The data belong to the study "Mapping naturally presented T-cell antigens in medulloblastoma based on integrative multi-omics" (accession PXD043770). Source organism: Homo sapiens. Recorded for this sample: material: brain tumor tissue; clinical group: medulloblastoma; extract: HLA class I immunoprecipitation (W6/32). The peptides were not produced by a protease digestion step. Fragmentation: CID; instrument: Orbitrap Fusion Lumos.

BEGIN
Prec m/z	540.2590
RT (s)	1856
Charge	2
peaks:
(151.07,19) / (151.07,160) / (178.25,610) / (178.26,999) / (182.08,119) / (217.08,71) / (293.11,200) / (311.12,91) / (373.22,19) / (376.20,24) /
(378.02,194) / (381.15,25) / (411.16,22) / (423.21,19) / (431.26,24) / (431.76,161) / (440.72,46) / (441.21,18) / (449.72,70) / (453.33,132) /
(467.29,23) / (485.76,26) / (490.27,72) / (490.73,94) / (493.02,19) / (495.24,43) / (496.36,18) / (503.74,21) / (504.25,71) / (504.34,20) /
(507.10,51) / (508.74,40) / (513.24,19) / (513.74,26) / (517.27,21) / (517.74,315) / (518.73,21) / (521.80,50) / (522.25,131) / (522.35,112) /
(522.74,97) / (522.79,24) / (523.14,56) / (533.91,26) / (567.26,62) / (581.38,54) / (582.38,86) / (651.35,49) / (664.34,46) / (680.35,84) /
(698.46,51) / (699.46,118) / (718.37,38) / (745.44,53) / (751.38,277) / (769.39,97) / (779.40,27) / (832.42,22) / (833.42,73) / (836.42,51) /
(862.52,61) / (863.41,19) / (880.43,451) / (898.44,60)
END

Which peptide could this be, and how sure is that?
ENGGARLAEY
How sure: 99%
Other candidates: none found

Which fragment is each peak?
182.08: y1
311.12: y2
495.24: y4
651.35: y5
779.40: y7
836.42: y8
769.39: b8
898.44: b9
449.72: b9++
293.11: y2-H2O
411.16: b5-H2O
567.26: b6-H2O
680.35: b7-H2O
751.38: b8-H2O
376.20: b8-H2O++
880.43: b9-H2O
440.72: b9-H2O++
441.21: b9-NH3++

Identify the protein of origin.
Apolipoprotein A-I (APOA1, P02647), residues 207 to 216.

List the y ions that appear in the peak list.
y1, y2, y4, y5, y7 and y8.